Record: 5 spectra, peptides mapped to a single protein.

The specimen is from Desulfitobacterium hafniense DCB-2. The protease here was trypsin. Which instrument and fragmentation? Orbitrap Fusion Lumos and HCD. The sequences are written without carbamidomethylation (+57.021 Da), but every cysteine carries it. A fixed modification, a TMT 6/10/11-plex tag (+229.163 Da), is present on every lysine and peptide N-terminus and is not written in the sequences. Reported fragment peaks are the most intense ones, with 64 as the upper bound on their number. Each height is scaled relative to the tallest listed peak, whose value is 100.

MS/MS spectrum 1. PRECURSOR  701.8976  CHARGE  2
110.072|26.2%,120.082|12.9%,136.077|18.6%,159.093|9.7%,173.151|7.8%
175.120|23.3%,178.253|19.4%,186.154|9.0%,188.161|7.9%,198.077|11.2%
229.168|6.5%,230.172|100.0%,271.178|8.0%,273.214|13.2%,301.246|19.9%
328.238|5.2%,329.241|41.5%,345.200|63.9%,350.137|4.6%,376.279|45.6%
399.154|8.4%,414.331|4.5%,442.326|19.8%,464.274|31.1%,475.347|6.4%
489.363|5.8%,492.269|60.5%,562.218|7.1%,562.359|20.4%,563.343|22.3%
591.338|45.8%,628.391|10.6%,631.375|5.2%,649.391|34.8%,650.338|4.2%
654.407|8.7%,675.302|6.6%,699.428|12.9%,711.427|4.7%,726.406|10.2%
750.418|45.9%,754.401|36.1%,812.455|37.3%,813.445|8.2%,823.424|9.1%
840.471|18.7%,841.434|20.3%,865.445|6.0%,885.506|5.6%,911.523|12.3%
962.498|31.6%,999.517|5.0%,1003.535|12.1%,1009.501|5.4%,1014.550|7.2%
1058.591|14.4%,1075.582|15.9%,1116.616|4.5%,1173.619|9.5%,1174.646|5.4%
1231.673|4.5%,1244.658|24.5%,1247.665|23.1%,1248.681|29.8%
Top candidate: DFVYSWK
Est. probability: 99%
Peak annotations:
- cleaved tag, 230.172
- b1, 345.200
- b2, 492.269
- b3, 591.338
- y1, 376.279
- y4, 812.455
- b4, 754.401
- y3, 649.391
- a2, 464.274
- a3, 563.343
- y2, 562.359
- b5, 841.434
- immonium Y, 136.077
- y6, 1058.591
- immonium F, 120.082
- y5, 911.523
- a4, 726.406
- immonium W, 159.093
- b5-H2O, 823.424
- a5, 813.445
- b6-H2O, 1009.501
- y3-H2O, 631.375
Likely co-fragmented peptide: VIPDGEYILR (2+), giving y1 175.120, b2 442.326, b4 654.407, b5 711.427, y6 750.418, b6 840.471, y7 865.445, y8 962.498, b7 1003.535, y9 1075.582, b8 1116.616

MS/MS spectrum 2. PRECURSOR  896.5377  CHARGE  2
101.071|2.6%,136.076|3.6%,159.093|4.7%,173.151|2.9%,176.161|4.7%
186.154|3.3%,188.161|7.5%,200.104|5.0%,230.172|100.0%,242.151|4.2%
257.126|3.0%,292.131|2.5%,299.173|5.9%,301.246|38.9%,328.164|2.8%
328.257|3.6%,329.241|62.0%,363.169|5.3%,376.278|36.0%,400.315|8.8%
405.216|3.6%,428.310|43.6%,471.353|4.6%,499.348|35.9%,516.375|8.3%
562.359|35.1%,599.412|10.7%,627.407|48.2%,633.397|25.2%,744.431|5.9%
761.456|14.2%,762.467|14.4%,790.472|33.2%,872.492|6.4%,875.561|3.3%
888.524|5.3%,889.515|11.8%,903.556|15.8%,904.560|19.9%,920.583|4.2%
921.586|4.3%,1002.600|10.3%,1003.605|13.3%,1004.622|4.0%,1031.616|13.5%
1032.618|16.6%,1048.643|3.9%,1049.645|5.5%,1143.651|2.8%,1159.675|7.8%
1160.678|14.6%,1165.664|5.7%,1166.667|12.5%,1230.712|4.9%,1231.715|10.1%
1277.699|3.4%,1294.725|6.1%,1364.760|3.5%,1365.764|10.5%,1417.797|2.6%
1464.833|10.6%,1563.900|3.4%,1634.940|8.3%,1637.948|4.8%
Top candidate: VVAQYLQQAWK
Est. probability: 99%
Peak annotations:
- cleaved tag, 230.172
- b1, 329.241
- b4, 627.407
- b2, 428.310
- a1, 301.246
- y1, 376.278
- b3, 499.348
- y2, 562.359
- b5, 790.472
- y3, 633.397
- b7 iso1, 1032.618
- b6, 903.556
- y4, 761.456
- b7, 1031.616
- y5, 889.515
- a4, 599.412
- y6, 1002.600
- a2, 400.315
- b8, 1159.675
- y5-NH3, 872.492
- VAQ internal, 299.173
- y4-NH3, 744.431
- y7, 1165.664
- AQY internal, 363.169
- AQ internal, 200.104
- b9, 1230.712
- immonium W, 159.093
- a3, 471.353
- LQ internal, 242.151
- immonium Y, 136.076
- QYL internal, 405.216
- y9, 1364.760
- a6, 875.561
- QQ internal, 257.126
- QQA internal, 328.164
- immonium Q, 101.071
- QY internal, 292.131

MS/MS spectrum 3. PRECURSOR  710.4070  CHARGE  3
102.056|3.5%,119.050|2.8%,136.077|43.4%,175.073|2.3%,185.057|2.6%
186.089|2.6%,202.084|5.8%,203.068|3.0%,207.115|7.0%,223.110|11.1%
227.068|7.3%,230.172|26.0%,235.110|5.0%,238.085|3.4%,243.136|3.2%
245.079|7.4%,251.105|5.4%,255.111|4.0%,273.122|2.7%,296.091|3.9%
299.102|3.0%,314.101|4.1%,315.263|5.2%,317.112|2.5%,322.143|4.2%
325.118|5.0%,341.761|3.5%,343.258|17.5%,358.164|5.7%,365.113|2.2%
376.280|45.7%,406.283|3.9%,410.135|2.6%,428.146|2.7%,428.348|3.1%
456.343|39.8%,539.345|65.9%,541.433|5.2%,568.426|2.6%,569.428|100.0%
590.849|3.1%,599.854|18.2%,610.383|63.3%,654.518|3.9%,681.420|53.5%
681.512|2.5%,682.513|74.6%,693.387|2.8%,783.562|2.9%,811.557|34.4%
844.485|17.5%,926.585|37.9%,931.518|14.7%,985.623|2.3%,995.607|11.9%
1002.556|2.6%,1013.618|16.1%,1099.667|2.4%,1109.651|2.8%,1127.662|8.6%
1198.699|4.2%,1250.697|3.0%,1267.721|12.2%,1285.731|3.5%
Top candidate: LLLIEDSNASYAAYK
Est. probability: 99%
Peak annotations:
- b3, 569.428
- b4, 682.513
- y2, 539.345
- y3, 610.383
- y4, 681.420
- y1, 376.280
- immonium Y, 136.077
- b2, 456.343
- b6, 926.585
- b5, 811.557
- cleaved tag, 230.172
- b1, 343.258
- y5, 844.485
- b7, 1013.618
- y6, 931.518
- b10-H2O, 1267.721
- b7-H2O, 995.607
- SY-CO internal, 223.110
- b8, 1127.662
- ED internal, 245.079
- ED-H2O internal, 227.068
- YA-CO internal, 207.115
- SN internal, 202.084
- IED internal, 358.164
- SY internal, 251.105
- a3, 541.433
- a1, 315.263
- YA internal, 235.110
- ASY internal, 322.143
- b9, 1198.699
- SNA-H2O internal, 255.111
- a4, 654.518
- immonium E, 102.056
- b10, 1285.731
- IE internal, 243.136
- a2, 428.348
- DS internal, 203.068
- DSN-H2O internal, 299.102
- a5, 783.562
- b8-H2O, 1109.651
- SNA internal, 273.122
- NA internal, 186.089
- DS-H2O internal, 185.057
- y7, 1002.556
- DSN internal, 317.112
- a8, 1099.667
- DS-CO internal, 175.073
- a7, 985.623

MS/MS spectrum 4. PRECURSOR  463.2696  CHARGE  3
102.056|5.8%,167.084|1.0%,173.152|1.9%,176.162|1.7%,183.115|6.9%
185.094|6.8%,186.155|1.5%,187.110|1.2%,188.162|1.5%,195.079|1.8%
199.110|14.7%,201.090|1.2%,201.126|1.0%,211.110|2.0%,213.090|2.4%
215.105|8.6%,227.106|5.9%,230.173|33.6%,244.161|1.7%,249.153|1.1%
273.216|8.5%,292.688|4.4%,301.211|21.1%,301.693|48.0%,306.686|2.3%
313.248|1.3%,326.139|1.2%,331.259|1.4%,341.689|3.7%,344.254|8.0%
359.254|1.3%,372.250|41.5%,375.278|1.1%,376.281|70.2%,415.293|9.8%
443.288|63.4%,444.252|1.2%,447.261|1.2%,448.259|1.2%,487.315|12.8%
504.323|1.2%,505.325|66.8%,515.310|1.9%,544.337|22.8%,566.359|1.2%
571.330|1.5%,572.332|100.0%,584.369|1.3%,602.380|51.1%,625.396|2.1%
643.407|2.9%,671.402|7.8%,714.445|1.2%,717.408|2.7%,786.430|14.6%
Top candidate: AAAEVDPEK
Est. probability: 99%
Peak annotations:
- b4, 572.332
- y1, 376.281
- y2, 505.325
- b3, 443.288
- y3, 602.380
- y3^2, 301.693
- b2, 372.250
- cleaved tag, 230.173
- a4, 544.337
- b1, 301.211
- PE-CO internal, 199.110
- b6, 786.430
- y2-H2O, 487.315
- a3, 415.293
- VD internal, 215.105
- a1, 273.216
- a2, 344.254
- b5, 671.402
- DP-CO internal, 185.094
- PE internal, 227.106
- immonium E, 102.056
- y3-H2O^2, 292.688
- a5, 643.407
- y4, 717.408
- DP internal, 213.090
- y2-H2O^2, 244.161
- y3-H2O, 584.369
- y1-NH3, 359.254
- AE internal, 201.090
- VD-CO internal, 187.110

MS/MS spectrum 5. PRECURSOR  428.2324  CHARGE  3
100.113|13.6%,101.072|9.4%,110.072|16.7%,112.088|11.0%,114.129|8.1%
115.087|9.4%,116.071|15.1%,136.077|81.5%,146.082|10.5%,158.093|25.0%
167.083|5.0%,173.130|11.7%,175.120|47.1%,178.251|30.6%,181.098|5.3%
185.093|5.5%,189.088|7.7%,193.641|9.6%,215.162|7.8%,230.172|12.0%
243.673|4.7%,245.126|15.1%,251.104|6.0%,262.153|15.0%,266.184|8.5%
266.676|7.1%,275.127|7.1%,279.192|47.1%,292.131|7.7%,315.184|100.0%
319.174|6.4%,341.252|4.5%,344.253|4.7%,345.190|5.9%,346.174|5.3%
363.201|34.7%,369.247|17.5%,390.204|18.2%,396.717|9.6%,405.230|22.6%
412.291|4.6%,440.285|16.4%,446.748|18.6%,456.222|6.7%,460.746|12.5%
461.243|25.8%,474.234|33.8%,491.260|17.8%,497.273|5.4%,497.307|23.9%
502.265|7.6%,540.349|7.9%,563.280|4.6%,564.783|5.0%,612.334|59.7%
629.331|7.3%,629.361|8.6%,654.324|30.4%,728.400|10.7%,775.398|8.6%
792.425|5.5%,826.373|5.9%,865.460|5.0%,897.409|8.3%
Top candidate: RAGDYQTSR
Est. probability: 99%
Peak annotations:
- b4^2, 315.184
- immonium Y, 136.077
- b4-NH3, 612.334
- y1, 175.120
- y3, 363.201
- y4-NH3, 474.234
- y5, 654.324
- y1-NH3, 158.093
- b3-NH3, 497.307
- y4, 491.260
- b2-NH3, 440.285
- y2-NH3, 245.126
- y2, 262.153
- b6^2, 460.746
- cleaved tag, 230.172
- immonium R-NH3, 112.088
- b5^2, 396.717
- b1^2, 193.641
- immonium Q, 101.072
- b4, 629.361
- b5-NH3, 775.398
- y8, 897.409
- YQ internal, 292.131
- TS internal, 189.088
- b7-H2O^2, 502.265
- y3-H2O, 345.190
- y7, 826.373
- b5, 792.425
- y3-NH3, 346.174

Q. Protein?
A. Extracellular solute-binding protein family 5 (Dhaf_3016, B8FZX8).

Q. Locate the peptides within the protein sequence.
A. DFVYSWK (118-124), LLLIEDSNASYAAYK (247-261), VVAQYLQQAWK (404-414), RAGDYQTSR (435-443), AAAEVDPEK (483-491).

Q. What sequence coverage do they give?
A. Coverage: 51 of 545 residues, 9%.